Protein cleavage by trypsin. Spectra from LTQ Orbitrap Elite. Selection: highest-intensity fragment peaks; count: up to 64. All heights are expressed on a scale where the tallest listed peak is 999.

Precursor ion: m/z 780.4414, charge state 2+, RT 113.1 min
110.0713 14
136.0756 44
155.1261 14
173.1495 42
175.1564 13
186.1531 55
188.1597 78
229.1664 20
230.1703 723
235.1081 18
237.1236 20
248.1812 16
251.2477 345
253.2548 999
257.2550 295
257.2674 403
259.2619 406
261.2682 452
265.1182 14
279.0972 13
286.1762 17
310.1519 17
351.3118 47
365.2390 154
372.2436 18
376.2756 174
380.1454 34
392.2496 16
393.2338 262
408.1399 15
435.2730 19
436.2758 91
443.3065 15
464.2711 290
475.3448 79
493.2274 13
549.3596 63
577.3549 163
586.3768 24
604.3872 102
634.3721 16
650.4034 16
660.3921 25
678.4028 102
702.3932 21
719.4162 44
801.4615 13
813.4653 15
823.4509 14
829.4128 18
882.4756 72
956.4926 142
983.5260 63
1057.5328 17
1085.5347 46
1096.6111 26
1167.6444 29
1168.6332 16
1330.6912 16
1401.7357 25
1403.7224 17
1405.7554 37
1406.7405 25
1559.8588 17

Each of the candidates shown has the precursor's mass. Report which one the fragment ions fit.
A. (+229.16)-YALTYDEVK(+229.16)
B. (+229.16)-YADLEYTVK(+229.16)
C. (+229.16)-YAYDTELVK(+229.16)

Option A. For the b and y ions, the match counts are 14 for A, 7 for B and 7 for C.

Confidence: 99%
Peak assignments:
whole tag: 230.1703
b2: 464.2711
b1: 393.2338
y1: 376.2756
b3: 577.3549
a1: 365.2390
b6: 956.4926
b4: 678.4028
y3: 604.3872
a2: 436.2758
y2: 475.3448
y5: 882.4756
a3: 549.3596
y6: 983.5260
b7: 1085.5347
y4: 719.4162
immonium Y: 136.0756
internal TYD: 380.1454
y8: 1167.6444
y7: 1096.6111
b4-H2O: 660.3921
y3-H2O: 586.3768
y4-NH3: 702.3932
internal ALT: 286.1762
a4: 650.4034
internal YDE: 408.1399
b5-H2O: 823.4509
internal LTYD: 493.2274